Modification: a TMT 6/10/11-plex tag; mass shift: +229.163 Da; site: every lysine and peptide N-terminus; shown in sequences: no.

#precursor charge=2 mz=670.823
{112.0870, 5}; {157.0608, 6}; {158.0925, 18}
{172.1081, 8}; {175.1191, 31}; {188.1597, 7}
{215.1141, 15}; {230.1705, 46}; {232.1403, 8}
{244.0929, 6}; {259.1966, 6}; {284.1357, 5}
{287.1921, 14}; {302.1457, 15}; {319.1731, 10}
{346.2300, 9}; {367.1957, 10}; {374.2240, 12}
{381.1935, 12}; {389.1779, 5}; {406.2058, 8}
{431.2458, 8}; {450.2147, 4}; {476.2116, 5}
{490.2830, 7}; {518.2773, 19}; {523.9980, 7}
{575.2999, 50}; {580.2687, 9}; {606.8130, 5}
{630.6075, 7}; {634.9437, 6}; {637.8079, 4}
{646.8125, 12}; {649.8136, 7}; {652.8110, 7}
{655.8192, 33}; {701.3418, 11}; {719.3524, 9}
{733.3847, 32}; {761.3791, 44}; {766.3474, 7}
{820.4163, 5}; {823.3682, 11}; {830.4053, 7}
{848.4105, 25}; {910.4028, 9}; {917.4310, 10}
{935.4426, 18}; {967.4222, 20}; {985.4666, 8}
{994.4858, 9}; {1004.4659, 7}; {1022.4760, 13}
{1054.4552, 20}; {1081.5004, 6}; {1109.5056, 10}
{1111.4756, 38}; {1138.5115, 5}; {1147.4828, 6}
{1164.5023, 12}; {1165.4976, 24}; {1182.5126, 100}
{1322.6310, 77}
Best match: GSGSGWSSSSGR
Conf.: 99%
Monoisotopic mass: 1339.6319 Da
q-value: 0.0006
Source protein: Hornerin (HRNR, Q86YZ3)
Organism: Homo sapiens
Residues whose order the peaks leave open: none
Matched peaks:
112.0870	R-NH3 immonium
158.0925	y(1)-NH3
175.1191	y(1)
215.1141	y(2)-NH3
230.1705	cleaved tag
232.1403	y(2)
259.1966	a(1)
287.1921	b(1)
302.1457	y(3)-NH3
319.1731	y(3)
346.2300	a(2)
374.2240	b(2)
389.1779	y(4)-NH3
406.2058	y(4)
431.2458	b(3)
476.2116	y(5)-NH3
490.2830	a(4)
518.2773	b(4)
575.2999	b(5)
580.2687	y(6)
733.3847	a(6)
761.3791	b(6)
766.3474	y(7)
820.4163	a(7)
823.3682	y(8)
830.4053	b(7)-H2O
848.4105	b(7)
910.4028	y(9)
917.4310	b(8)-H2O
935.4426	b(8)
967.4222	y(10)
994.4858	a(9)
1004.4659	b(9)-H2O
1022.4760	b(9)
1054.4552	y(11)
1109.5056	b(10)

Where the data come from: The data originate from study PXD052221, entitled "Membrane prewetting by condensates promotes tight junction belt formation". Sample from Canis lupus familiaris. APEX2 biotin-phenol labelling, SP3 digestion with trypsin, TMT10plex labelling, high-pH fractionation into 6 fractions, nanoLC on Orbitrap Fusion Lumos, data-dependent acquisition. Experimental condition: strain: MDCK-II. Proteins were cut into peptides with trypsin. Measurements were performed with Orbitrap Fusion Lumos as the instrument.